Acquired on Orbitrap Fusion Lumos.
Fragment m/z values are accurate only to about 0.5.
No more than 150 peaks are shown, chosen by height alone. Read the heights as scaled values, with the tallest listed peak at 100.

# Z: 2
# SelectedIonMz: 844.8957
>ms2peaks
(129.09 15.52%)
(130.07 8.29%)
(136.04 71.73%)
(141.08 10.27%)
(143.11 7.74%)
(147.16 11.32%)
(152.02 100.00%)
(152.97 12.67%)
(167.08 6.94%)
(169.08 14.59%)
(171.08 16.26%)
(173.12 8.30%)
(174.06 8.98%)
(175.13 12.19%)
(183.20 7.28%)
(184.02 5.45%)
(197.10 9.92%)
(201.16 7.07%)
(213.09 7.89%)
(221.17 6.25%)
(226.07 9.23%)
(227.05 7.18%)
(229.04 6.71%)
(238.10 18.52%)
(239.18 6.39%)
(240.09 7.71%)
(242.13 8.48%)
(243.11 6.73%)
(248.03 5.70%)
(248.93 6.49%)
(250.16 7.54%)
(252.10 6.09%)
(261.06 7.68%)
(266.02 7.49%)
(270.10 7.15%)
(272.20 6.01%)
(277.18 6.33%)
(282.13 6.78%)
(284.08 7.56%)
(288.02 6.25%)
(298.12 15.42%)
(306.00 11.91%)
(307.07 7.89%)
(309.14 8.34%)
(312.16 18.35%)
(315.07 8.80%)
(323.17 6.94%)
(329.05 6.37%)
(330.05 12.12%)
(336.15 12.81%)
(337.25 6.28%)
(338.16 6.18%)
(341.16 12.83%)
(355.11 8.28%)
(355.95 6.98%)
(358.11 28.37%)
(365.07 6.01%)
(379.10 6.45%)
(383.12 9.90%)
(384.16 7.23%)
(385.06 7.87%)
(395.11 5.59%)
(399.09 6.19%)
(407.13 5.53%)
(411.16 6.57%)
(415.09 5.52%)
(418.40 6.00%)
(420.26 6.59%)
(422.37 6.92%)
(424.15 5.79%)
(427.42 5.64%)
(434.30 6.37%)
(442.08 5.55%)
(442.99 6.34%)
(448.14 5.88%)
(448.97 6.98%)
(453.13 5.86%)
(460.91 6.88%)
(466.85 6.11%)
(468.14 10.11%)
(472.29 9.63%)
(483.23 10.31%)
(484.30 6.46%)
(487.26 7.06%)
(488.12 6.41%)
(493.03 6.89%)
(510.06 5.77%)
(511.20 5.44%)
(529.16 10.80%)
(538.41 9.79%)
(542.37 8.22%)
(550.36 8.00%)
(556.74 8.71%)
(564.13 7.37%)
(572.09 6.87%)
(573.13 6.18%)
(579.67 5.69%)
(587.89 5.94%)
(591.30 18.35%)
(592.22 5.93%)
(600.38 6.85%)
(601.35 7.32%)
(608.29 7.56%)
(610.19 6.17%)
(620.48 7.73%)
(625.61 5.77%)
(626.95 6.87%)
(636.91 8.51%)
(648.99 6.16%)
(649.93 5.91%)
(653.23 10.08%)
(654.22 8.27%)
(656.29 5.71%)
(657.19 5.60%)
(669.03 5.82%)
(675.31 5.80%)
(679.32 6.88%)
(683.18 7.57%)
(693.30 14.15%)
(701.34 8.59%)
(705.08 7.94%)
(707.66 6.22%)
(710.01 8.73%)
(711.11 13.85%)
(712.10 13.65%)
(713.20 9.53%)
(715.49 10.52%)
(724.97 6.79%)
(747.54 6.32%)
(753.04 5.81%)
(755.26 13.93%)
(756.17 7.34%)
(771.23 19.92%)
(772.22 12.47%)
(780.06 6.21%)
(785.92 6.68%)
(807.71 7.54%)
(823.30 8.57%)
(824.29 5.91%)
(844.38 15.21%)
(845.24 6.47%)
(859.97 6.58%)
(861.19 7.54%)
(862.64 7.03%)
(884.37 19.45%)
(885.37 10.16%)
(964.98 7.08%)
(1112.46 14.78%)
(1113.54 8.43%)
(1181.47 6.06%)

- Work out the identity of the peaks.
  y3+ 358.11
y8+ 771.23
y9+ 884.37
b2+ 171.08
y1-H2O+ 129.09
y11+ 1112.46
y3-NH3+ 341.16
y8+ iso1 772.22
y1+ 147.16
y5+ 529.16
y9+ iso1 885.37
y4+ 472.29
y11++ 556.74
b3+ 242.13
y11+ iso1 1113.54
a2+ 143.11
y2+ 261.06
y12-H3PO4+ 1181.47
b7-H2O+ 656.29

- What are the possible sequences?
  GIAPAS[Phospho]PMLGNAGNPNK (firm, 99%)

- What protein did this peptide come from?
  MAP/microtubule affinity-regulating kinase 3 (Mark3, Q03141), residues 464 to 480.

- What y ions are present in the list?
  y1, y2, y3, y4, y5, y8, y9 and y11.

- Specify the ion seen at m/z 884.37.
  mz=884.37; ion=y9+; description=the last 9 residues (LGNAGNPNK), charge 1+